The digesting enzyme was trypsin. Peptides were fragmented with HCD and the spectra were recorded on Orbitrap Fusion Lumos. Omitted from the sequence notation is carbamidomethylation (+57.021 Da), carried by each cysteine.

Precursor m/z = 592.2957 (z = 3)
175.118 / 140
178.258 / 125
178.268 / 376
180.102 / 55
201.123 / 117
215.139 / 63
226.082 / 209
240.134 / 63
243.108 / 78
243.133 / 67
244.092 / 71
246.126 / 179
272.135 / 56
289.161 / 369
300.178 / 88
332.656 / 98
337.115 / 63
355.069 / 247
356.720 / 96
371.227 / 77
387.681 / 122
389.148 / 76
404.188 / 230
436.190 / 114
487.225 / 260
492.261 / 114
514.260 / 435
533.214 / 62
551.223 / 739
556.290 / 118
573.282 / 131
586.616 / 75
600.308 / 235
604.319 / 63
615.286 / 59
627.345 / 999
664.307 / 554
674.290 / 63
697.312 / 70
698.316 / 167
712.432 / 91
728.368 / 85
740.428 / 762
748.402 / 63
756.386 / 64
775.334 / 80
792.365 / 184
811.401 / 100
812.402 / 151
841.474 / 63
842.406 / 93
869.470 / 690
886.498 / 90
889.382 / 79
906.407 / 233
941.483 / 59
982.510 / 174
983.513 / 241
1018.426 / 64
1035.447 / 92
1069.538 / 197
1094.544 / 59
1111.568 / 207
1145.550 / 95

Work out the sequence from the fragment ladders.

The precursor's neutral mass is 1773.865 Da, given m/z 592.2957 and charge 3+.

y ladder as read from the C-terminus, with water plus a proton (19.018) as the base:
y1 175.118: +156.100 = R
y2 289.161: +114.043 = N
y3 404.188: +115.027 = D
y4 551.223: +147.035 = M(+15.99)
y5 664.307: +113.084 = L/I
y6 792.365: +128.058 = Q
y7 906.407: +114.042 = N
y8 1035.447: +129.040 = E
Interval from the last y ion to the full peptide (MH+): 739.43 = an unassigned stretch

b series, read from the N-terminus, starting from a proton (1.007):
b ion 514.260: +513.253 = an unassigned stretch
b ion 627.345: +113.085 = L/I
b ion 740.428: +113.083 = L/I
b ion 869.470: +129.042 = E
b ion 983.513: +114.043 = N
b ion 1111.568: +128.055 = Q

Sequence with mass gaps: <gap 513.253>LLENQLM[Oxidation]DNR. L = Leu or Ile.

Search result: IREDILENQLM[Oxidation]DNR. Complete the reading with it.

513.253 = IRED (calculated 513.255)
Whole peptide: calculated 1773.868 Da, measured 1773.865.

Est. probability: 99%
Interpreted peaks:
m/z 175.118: y1 +R
m/z 289.161: y2 +N
m/z 404.188: y3 +D
m/z 551.223: y4 +M[Oxidation]
m/z 664.307: y5 +L
m/z 332.656: y5²⁺
m/z 792.365: y6 +Q
m/z 906.407: y7 +N
m/z 1035.447: y8 +E
m/z 514.260: b4
m/z 627.345: b5 +I
m/z 740.428: b6 +L
m/z 869.470: b7 +E
m/z 983.513: b8 +N
m/z 492.261: b8²⁺
m/z 1111.568: b9 +Q
m/z 556.290: b9²⁺
m/z 272.135: y2-NH3
m/z 487.225: y4-CH4SO
m/z 533.214: y4-H2O
m/z 600.308: y5-CH4SO
m/z 728.368: y6-CH4SO
m/z 775.334: y6-NH3
m/z 387.681: y6-H2O²⁺
m/z 842.406: y7-CH4SO
m/z 889.382: y7-NH3
m/z 1018.426: y8-NH3
m/z 1094.544: b9-NH3
m/z 604.319: b10-NH3²⁺
m/z 712.432: a6
m/z 841.474: a7
m/z 586.616: prec-NH3³⁺
m/z 215.139: int. LE-CO
m/z 226.082: int. EN-H2O
m/z 243.108: int. NQ
m/z 243.133: int. LE
m/z 244.092: int. EN